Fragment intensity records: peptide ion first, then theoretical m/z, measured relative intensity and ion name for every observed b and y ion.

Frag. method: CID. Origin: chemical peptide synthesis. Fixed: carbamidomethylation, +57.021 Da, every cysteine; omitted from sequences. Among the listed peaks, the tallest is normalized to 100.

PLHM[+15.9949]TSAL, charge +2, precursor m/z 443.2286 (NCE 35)
132.102 12 y1
203.139 22 y2
211.144 2 b2
290.171 12 y3
298.647 17 b5^2
338.160 2 y6^2
342.163 25 b6^2
348.203 12 b3
377.681 100 b7^2
391.219 8 y4
495.238 14 b4
538.254 6 y5
596.286 16 b5
675.313 7 y6
683.318 33 b6
754.355 72 b7
788.397 3 y7

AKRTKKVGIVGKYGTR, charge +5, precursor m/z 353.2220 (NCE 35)
119.418 2 b3^3
175.119 5 y1
248.629 29 y4^2
260.817 15 y7^3
271.520 11 b7^3
276.167 11 y2
290.527 11 b8^3
293.195 5 b5^2
298.512 7 y8^3
317.519 13 y9^3
328.222 93 b9^3
333.188 62 y3
341.188 65 y6^2
357.243 5 b6^2
361.245 13 b10^3
380.252 11 b11^3
390.722 100 y7^2
393.240 9 y11^3
406.777 13 b7^2
422.950 29 b12^3
435.288 25 b8^2
435.938 5 y12^3
447.264 16 y8^2
457.288 4 b4
469.621 13 y13^3
475.775 16 y9^2
491.830 67 b9^2
496.251 49 y4
521.654 2 y14^3
525.309 5 y10^2
541.364 27 b10^2
569.875 35 b11^2
585.383 4 b5
589.356 4 y11^2
624.346 2 y5
681.368 5 y6

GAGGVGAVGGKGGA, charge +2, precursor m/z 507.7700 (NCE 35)
186.087 3 b3
204.098 3 y3
243.109 9 b4
332.193 3 y4
342.177 34 b5
386.719 2 y10^2
389.214 18 y5
399.199 9 b6
406.225 2 b11^2
415.230 4 y11^2
434.735 6 b12^2
443.741 16 y12^2
446.236 84 y6
463.246 35 b13^2
470.236 20 b7
479.259 5 y13^2
545.304 58 y7
569.304 28 b8
616.341 22 y8
626.326 11 b9
673.363 100 y9
683.347 5 b10
772.431 9 y10
811.442 13 b11
829.453 2 y11
868.464 4 b12
886.474 3 y12

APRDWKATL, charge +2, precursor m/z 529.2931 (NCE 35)
233.150 20 y2
304.187 3 y3
325.198 3 b3
377.703 13 b6^2
413.222 40 b7^2
432.282 11 y4
440.225 36 b4
445.248 3 y7^2
463.746 100 b8^2
493.775 6 y8^2
618.361 17 y5
626.305 11 b5
733.388 2 y6
754.399 44 b6
825.437 32 b7
926.484 2 b8

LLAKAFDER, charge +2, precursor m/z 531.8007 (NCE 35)
175.119 7 y1
213.657 1 b4^2
227.175 6 b2
298.213 4 b3
304.162 100 y2
380.224 2 b7^2
383.198 8 y6^2
418.717 17 y7^2
419.188 17 y3
426.307 7 b4
444.745 5 b8^2
475.259 7 y8^2
497.345 11 b5
566.257 9 y4
637.294 22 y5
644.413 3 b6
759.440 98 b7
765.389 7 y6
836.426 13 y7
888.483 2 b8

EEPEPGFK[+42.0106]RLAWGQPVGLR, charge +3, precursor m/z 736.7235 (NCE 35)
259.092 2 b2
456.756 4 y8^2
485.188 2 b4
541.346 21 y5
613.314 2 b10^2
626.867 9 y11^2
639.262 9 b6
648.833 4 b11^2
669.404 6 y6
711.920 19 y12^2
726.426 21 y7
785.454 4 y13^2
813.965 2 y14^2
834.412 4 b14^2
862.491 100 y15^2
912.505 19 y8
927.013 4 y16^2
975.539 62 y17^2
983.542 4 y9

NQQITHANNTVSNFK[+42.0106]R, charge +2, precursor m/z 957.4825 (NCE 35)
345.224 10 y2
371.167 22 b3
454.223 9 b8^2
484.251 23 b4
492.293 6 y3
511.244 1 b9^2
585.299 15 b5
596.807 10 y10^2
606.336 17 y4
665.337 4 y11^2
693.368 75 y5
715.860 7 y12^2
722.358 23 b6
772.402 13 y13^2
785.374 6 b14^2
792.436 31 y6
793.395 48 b7
836.432 19 y14^2
893.484 89 y7
900.461 3 y15^2
907.438 19 b8
1007.527 40 y8
1021.481 5 b9
1121.570 86 y9
1122.529 38 b10
1192.607 92 y10
1221.597 41 b11
1308.629 5 b12
1329.666 100 y11
1422.672 4 b13
1430.714 83 y12
1543.798 21 y13
1569.740 11 b14
1671.856 3 y14
1739.846 10 b15

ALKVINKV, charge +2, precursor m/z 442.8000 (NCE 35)
185.128 23 b2
246.181 9 y2
313.223 12 b3
320.213 1 b6^2
350.739 100 y6^2
360.224 16 y3
384.261 62 b7^2
407.281 16 y7^2
412.292 45 b4
473.308 37 y4
525.376 26 b5
572.377 58 y5
639.419 15 b6
700.472 40 y6
767.514 18 b7